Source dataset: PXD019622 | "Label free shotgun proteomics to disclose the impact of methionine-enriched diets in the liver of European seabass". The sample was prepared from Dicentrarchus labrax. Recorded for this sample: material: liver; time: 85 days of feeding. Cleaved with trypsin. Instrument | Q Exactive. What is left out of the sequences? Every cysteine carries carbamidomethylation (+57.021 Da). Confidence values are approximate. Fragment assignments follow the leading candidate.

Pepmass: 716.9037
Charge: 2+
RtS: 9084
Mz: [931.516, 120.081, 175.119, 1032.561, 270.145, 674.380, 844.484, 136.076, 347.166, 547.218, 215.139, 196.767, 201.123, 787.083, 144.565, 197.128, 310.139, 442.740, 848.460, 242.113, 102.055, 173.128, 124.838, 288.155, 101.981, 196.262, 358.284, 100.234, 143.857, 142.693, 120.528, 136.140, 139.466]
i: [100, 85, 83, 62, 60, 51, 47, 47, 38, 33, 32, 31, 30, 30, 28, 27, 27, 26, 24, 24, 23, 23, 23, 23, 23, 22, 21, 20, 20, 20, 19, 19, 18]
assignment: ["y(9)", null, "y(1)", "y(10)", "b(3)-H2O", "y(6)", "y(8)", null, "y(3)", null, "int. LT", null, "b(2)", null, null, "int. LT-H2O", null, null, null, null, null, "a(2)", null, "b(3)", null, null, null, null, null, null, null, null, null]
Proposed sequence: ISSLTSGLLTIGDR
Match probability: 0.99
Modified residues: none
Elemental formula: C61H109N17O22
Theoretical neutral mass: 1431.7933 Da
Explained intensity: 50%
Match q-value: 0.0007
Neutral mass: 1431.793 Da
Stretches of unproven order: I1-S2, G7-L8, L9-I11, G12-D13